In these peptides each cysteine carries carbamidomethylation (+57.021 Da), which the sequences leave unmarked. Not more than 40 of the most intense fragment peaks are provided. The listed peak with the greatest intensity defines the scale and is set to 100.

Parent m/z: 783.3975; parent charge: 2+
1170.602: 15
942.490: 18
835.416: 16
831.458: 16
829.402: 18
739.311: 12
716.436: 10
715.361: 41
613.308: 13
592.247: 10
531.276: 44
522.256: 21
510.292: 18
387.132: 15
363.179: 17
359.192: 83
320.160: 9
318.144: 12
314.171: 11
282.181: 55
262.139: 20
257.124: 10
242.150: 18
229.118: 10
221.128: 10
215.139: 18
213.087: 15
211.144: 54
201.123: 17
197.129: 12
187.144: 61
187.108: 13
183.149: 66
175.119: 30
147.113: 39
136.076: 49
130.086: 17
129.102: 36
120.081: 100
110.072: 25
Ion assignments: 147.11: y1, 262.14: y2, 359.19: y3, 522.26: y4, 835.42: y7, 215.14: b2, 129.10: y1-H2O, 130.09: y1-NH3, 197.13: b2-H2O, 187.14: a2, 314.17: IAE internal, 136.08: imm Y
Match: TLQQM(+15.99)IAELYPDK
Estimated probability: 99%
Calculated monoisotopic mass: 1564.7807 Da; Mass error: -0.2 ppm; Share of listed intensity explained: 36%; Bond coverage: 6 of 12; From protein: Autophagy protein 5 (LOC118262572, A0A2H1W0G2); Taxon: Spodoptera frugiperda; Residues the ladder does not order: T1-L2, Q3-I6, A7-L9

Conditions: The study's record names Spodoptera frugiperda and Trichoplusia ni. The sample: strain: Sf21; material: cells; extract: tryptic peptides, high pH reversed-phase prefractionated; method: MaxQuant Andromeda peak list, HCD FTMS. The digestion used trypsin. Charge deconvolution was applied to those fragments whose charge was readable.